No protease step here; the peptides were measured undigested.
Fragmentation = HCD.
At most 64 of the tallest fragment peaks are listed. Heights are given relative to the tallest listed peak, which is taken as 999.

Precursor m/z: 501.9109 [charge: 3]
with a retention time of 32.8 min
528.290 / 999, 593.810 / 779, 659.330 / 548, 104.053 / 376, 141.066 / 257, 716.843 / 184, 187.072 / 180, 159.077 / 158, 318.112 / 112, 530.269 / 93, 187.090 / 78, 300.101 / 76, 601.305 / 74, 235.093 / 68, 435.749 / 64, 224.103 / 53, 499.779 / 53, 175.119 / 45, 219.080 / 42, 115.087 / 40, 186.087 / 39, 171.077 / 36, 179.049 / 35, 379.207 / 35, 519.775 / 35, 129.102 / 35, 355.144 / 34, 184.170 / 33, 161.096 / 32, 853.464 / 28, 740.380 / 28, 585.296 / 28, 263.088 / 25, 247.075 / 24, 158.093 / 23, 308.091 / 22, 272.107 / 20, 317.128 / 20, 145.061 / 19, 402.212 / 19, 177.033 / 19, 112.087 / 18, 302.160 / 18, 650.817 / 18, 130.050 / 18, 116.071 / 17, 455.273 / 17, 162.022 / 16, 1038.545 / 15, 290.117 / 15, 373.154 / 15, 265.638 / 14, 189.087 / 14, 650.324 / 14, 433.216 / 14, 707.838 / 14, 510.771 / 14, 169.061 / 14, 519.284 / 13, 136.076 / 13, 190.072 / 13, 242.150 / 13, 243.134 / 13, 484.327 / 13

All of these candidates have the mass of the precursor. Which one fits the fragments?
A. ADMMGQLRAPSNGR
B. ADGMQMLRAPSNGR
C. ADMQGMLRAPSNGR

A; ADMMGQLRAPSNGR. Tally of matched b and y ions: 14 for A, 10 for B and 12 for C.

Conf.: almost certain
Ion assignments:
175.119 y1
433.216 y4
530.269 y5
265.638 y5++
601.305 y6
379.207 y7++
435.749 y8++
499.779 y9++
528.290 y10++
593.810 y11++
659.330 y12++
716.843 y13++
187.072 b2
318.112 b3
158.093 y1-NH3
740.380 y7-NH3
853.464 y8-NH3
1038.545 y10-NH3
519.284 y10-H2O++
519.775 y10-NH3++
585.296 y11-NH3++
650.324 y12-H2O++
650.817 y12-NH3++
707.838 y13-H2O++
169.061 b2-H2O
300.101 b3-H2O
159.077 a2
290.117 a3
186.087 GQ internal
219.080 DM-CO internal
235.093 MM-CO internal
242.150 QL internal
247.075 DM internal
263.088 MM internal
317.128 MGQ internal
455.273 GQLR internal
104.053 imm(M)
112.087 imm(R-NH3)